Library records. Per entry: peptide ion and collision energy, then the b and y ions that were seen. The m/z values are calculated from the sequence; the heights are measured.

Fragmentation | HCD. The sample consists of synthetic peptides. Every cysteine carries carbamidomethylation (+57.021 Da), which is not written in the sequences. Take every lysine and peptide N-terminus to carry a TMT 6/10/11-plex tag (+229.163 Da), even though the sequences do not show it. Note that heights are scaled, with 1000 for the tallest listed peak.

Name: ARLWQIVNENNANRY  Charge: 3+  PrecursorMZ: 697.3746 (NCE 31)
'182.081','70' y1
'229.158','230' b2²⁺
'285.700','60' b3²⁺
'301.207','30' b1
'338.182','80' y2
'378.740','210' b4²⁺
'442.769','1000' b5²⁺
'452.225','120' y3
'457.308','40' b2
'497.720','30' y8²⁺
'499.311','980' b6²⁺
'523.262','160' y4
'548.845','940' b7²⁺
'570.393','50' b3
'605.867','690' b8²⁺
'670.388','600' b9²⁺
'727.409','400' b10²⁺
'751.348','470' y6
'756.472','50' b4
'784.431','310' b11²⁺
'819.949','140' b12²⁺
'876.971','90' b13²⁺
'880.391','210' y7
'884.530','140' b5
'895.458','20' y14²⁺
'994.434','640' y8
'997.614','100' b6
'1093.502','320' y9
'1096.683','40' b7
'1206.586','100' y10

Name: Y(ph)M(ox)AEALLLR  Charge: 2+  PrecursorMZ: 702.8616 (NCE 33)
'175.119','1000' y1
'288.203','230' y2
'401.287','200' y3
'473.200','270' b1
'514.371','160' y4
'585.408','420' y5
'620.235','70' b2
'691.272','60' b3
'785.488','160' y7
'820.315','200' b4
'891.352','280' b5
'932.523','60' y8
'1004.436','250' b6
'1117.520','150' b7
'1230.604','110' b8

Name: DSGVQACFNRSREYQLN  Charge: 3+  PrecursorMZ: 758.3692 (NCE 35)
'133.061','630' y1
'246.145','210' y2
'345.197','640' b1
'374.203','20' y3
'432.229','140' b2
'489.251','830' b3
'533.275','50' y8²⁺
'537.267','50' y4
'588.319','1000' b4
'663.831','30' y10²⁺
'682.833','160' b10²⁺
'716.378','460' b5
'726.349','80' b11²⁺
'743.846','20' y11²⁺
'779.365','40' y12²⁺
'787.415','300' b6
'804.399','40' b12²⁺
'822.410','20' y6
'843.394','30' y13²⁺
'868.920','30' b13²⁺
'909.442','90' y7
'921.439','70' y15²⁺
'947.445','130' b7
'950.452','120' b14²⁺
'964.955','230' y16²⁺
'1014.481','120' b15²⁺
'1094.514','20' b8
'1208.557','30' b9

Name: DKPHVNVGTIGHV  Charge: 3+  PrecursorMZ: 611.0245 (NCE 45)
'118.086','40' y1
'255.145','330' y2
'312.167','130' y3
'345.197','490' b1
'351.731','150' b2²⁺
'400.258','120' b3²⁺
'425.251','10' y4
'468.787','1000' b4²⁺
'518.321','240' b5²⁺
'575.343','610' b6²⁺
'583.320','20' y6
'624.877','70' b7²⁺
'653.388','190' b8²⁺
'682.388','30' y7
'702.455','70' b2
'703.911','30' b9²⁺
'936.567','30' b4
'1149.678','20' b6

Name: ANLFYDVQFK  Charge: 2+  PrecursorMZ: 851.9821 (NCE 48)
'301.207','610' b1
'376.276','250' y1
'415.250','1000' b2
'523.344','160' y2
'528.334','380' b3
'651.403','50' y3
'675.403','150' b4
'750.471','40' y4
'838.466','40' b5
'865.498','20' y5
'953.493','190' b6

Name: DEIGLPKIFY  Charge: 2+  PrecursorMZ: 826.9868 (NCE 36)
'182.081','20' y1
'345.197','290' b1
'474.240','510' b2
'587.324','280' b3
'606.374','720' b7²⁺
'644.345','580' b4
'662.916','560' b8²⁺
'736.450','270' b9²⁺
'757.429','780' b5
'799.492','70' y4
'854.482','50' b6
'896.544','1000' y5
'1009.628','90' y6
'1066.650','310' y7
'1179.734','140' y8
'1308.776','90' y9